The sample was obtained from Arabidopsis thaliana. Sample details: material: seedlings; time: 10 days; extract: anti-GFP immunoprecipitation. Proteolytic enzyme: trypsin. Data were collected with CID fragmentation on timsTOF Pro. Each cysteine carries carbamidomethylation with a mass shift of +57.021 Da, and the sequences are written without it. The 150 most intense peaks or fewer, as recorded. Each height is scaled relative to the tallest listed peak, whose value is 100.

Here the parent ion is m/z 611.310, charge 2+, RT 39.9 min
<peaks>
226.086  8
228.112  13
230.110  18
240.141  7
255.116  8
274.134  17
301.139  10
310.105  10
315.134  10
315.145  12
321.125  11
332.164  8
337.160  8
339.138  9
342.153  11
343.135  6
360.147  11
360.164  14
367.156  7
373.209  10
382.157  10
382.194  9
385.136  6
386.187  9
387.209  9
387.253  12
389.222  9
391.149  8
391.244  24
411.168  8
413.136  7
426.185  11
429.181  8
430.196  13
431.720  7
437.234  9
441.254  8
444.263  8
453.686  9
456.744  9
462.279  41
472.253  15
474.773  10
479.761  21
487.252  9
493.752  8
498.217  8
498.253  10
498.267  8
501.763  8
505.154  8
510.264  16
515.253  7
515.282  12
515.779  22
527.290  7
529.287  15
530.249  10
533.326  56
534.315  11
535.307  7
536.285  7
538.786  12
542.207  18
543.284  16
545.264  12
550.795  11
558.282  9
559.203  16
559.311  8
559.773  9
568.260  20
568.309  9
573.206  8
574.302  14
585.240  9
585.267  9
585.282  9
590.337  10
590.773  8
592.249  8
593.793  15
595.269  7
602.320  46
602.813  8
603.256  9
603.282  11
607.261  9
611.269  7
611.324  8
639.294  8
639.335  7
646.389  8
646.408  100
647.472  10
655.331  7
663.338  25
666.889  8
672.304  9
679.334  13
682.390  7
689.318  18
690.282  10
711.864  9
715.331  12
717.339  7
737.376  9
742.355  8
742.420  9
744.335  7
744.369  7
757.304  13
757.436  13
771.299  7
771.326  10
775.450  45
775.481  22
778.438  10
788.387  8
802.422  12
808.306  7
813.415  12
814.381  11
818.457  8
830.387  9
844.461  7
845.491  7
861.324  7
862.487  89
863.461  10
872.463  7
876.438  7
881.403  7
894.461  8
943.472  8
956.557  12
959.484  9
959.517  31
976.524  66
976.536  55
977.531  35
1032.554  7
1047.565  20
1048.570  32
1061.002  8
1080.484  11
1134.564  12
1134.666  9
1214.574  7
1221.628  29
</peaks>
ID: SSANSELAAMLK (0.99)
Chemical formula: C50H88N14O19S | Calculated mass: 1220.6071 Da | Intensity explained: 37% | Backbone bonds with an ion: 8 of 11 | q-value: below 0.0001 | Precursor neutral mass: 1220.605 Da
Fragment ions: a4 332.164 | b4-NH3 343.135 | b4 360.147 | LAAM internal 387.209 | y3 391.244 | b5-H2O 429.181 | y4 462.279 | y9-H2O 2+ 479.761 | y10-H2O 2+ 515.282 | y10-NH3 2+ 515.779 | y5 533.326 | b6-NH3 559.203 | precursor-H2O 2+ 602.320 | precursor-NH3 2+ 602.813 | y6 646.408 | b7-NH3 672.304 | b7 689.318 | b8-H2O 742.355 | y7-H2O 757.436 | y7 775.450 | b9-NH3 814.381 | y8-H2O 844.461 | y8 862.487 | y9-NH3 959.484 | y9 976.524 | y9 13C 977.531 | y10 1047.565 | precursor 1221.628